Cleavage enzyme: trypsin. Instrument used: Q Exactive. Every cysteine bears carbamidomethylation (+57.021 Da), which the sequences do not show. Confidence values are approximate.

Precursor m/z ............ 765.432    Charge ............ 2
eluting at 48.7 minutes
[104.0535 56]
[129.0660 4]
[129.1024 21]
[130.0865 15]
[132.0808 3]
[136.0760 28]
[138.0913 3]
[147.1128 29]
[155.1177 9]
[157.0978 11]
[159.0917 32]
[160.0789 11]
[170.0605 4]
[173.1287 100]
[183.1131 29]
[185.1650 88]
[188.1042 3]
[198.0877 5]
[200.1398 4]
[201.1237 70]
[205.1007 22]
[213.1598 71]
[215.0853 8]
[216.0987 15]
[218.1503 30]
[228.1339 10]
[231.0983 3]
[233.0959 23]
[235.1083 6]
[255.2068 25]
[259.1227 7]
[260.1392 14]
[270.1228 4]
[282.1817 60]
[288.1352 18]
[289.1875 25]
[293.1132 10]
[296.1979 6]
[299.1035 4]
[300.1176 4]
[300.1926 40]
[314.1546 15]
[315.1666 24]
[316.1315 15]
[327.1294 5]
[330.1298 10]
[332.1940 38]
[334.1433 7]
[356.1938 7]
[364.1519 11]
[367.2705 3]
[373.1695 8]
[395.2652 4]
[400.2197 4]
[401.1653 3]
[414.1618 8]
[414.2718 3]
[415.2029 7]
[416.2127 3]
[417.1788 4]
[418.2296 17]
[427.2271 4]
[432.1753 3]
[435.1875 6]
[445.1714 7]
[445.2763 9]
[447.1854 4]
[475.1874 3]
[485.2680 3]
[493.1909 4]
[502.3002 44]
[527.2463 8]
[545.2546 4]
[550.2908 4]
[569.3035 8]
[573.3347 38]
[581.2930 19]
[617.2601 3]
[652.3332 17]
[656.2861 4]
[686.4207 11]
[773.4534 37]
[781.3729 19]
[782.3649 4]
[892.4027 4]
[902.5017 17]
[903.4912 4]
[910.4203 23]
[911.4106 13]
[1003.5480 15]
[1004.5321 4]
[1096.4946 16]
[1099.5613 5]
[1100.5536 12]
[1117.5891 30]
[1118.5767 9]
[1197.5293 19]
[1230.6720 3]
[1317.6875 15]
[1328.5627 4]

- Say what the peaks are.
  129.0660 -> int AG, 129.1024 -> y1-H2O, 130.0865 -> y1-NH3, 147.1128 -> y1, 185.1650 -> a2, 188.1042 -> int NT-CO, 198.0877 -> int NT-H2O, 200.1398 -> y2-H2O, 201.1237 -> y2-NH3, 213.1598 -> b2, 216.0987 -> int NT, 218.1503 -> y2, 228.1339 -> int IN, 231.0983 -> int TE, 282.1817 -> b3-H2O, 300.1926 -> b3, 315.1666 -> y3-NH3, 332.1940 -> y3, 356.1938 -> int AGIN, 395.2652 -> b4-H2O, 416.2127 -> int SINT, 432.1753 -> int NTES, 445.2763 -> y4, 485.2680 -> y5-NH3, 502.3002 -> y5, 550.2908 -> y11-H2O++, 573.3347 -> y6, 686.4207 -> y7, 773.4534 -> y8, 902.5017 -> y9, 1003.5480 -> y10, 1100.5536 -> y11-NH3, 1117.5891 -> y11, 1230.6720 -> y12

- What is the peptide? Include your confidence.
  {"VLSINTESLAGINAK": "99%"}
Further peaks fit a co-eluting peptide: VTMTWEEAYEAAK, charge 2, m/z 764.85; its peaks: 289.1875 -> y3, 418.2296 -> y4, 581.2930 -> y5, 652.3332 -> y6, 781.3729 -> y7, 910.4203 -> y8, 1096.4946 -> y9